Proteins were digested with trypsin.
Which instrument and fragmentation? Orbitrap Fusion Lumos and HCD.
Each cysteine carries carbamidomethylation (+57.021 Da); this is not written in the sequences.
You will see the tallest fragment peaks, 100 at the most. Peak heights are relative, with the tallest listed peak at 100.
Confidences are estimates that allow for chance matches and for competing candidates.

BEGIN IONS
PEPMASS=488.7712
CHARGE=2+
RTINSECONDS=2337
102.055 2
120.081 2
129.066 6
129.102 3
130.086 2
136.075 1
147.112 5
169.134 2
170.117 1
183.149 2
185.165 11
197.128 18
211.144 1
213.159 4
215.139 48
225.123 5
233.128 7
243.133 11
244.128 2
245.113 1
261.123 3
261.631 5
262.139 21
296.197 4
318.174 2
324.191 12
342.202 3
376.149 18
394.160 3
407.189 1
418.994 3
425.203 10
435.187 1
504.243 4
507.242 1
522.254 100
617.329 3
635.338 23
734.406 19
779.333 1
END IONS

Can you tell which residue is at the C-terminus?
Lysine, K.

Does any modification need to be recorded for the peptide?
The answer is no.

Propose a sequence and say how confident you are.
- EIVLPYDK 99%

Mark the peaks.
147.112 is y1; 262.139 is y2; 425.203 is y3; 522.254 is y4; 261.631 is y4++; 635.338 is y5; 318.174 is y5++; 734.406 is y6; 243.133 is b2; 342.202 is b3; 129.102 is y1-H2O; 130.086 is y1-NH3; 244.128 is y2-H2O; 245.113 is y2-NH3; 407.189 is y3-H2O; 504.243 is y4-H2O; 617.329 is y5-H2O; 225.123 is b2-H2O; 324.191 is b3-H2O; 102.055 is a1; 215.139 is a2; 183.149 is int. LP-CO; 185.165 is int. IV-CO; 211.144 is int. LP; 213.159 is int. IV; 233.128 is int. PY-CO; 261.123 is int. PY; 376.149 is int. PYD; 136.075 is Imm-Y

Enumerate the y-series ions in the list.
y1, y2, y3, y4, y5 and y6.